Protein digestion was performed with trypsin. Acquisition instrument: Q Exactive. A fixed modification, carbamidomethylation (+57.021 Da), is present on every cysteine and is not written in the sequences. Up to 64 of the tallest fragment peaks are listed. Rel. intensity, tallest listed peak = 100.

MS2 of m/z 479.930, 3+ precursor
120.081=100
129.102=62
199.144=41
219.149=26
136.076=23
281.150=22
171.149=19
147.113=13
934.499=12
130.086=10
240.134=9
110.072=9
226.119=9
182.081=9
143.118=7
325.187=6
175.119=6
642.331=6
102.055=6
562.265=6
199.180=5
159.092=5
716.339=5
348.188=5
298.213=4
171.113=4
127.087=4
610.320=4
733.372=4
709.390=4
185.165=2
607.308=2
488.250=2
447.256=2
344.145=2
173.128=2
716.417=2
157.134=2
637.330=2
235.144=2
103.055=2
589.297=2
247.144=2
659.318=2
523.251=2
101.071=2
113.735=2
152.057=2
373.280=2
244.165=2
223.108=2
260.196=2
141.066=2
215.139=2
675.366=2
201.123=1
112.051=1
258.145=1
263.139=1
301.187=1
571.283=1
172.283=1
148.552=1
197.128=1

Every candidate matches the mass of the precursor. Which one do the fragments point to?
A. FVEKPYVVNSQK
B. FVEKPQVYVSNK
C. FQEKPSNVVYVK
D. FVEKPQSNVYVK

Answer: B

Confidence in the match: 0.99
Peak assignments: 101.071 Imm-Q, 102.055 Imm-E, 120.081 Imm-F, 129.102 y1-18, 130.086 y1-17, 136.076 Imm-Y, 147.113 y1, 219.149 a2, 226.119 int(PQ), 235.144 int(VY-28), 240.134 int(EK-18), 247.144 b2, 258.145 int(EK), 263.139 int(VY), 325.187 int(PQV), 348.188 y3, 447.256 y4, 488.250 int(PQVY), 610.320 y5, 637.330 b11-18^2, 709.390 y6, 934.499 y8